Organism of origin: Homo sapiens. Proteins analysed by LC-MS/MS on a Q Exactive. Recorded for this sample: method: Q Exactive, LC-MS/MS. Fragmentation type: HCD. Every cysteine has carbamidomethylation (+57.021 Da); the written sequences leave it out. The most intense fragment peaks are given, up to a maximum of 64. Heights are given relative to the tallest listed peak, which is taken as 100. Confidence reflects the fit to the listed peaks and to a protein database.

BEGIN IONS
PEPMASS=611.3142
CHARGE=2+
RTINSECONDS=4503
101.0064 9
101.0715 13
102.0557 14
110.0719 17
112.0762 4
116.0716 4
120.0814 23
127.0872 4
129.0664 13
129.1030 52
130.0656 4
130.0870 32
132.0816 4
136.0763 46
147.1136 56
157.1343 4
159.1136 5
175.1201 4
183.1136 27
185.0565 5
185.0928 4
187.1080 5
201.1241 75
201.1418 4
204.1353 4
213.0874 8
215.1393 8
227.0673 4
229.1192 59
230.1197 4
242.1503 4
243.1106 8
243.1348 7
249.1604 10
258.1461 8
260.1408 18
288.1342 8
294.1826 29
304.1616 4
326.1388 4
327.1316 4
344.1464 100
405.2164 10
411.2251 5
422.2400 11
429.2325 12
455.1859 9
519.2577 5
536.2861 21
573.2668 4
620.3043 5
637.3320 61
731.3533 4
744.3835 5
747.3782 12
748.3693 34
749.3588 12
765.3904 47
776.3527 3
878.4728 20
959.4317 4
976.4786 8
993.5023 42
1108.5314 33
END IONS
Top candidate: IDDLQTNQFK
Match confidence: confident, 99%
Lower-ranked matches: none close
Modifications: none | Calculated monoisotopic mass: 1220.6037 Da | Mass error: +8.3 ppm | Share of listed intensity explained: 70% | Bonds covered: 9 of 9 | Protein: Ras GTPase-activating-like protein IQGAP2 (IQGAP2, Q13576) | Protein positions: 1495-1504 | Taxon: Homo sapiens | Observed mass: 1220.614 Da | Residues whose order the peaks leave open: none
Assigned peaks: 344.15 = b3; 201.12 = a2; 637.33 = y5; 229.12 = b2; 147.11 = y1; 129.10 = y1-H2O; 765.39 = y6; 993.50 = y8; 748.37 = y6-NH3; 1108.53 = y9; 130.09 = y1-NH3; 294.18 = y2; 120.08 = immonium F; 536.29 = y4; 878.47 = y7; 101.07 = immonium Q; 747.38 = y6-H2O; 422.24 = y3; 405.22 = y3-NH3; 976.48 = y8-NH3; 243.11 = internal-NQ; 519.26 = y4-NH3; 620.30 = y5-NH3; 242.15 = internal-LQ; 326.14 = b3-H2O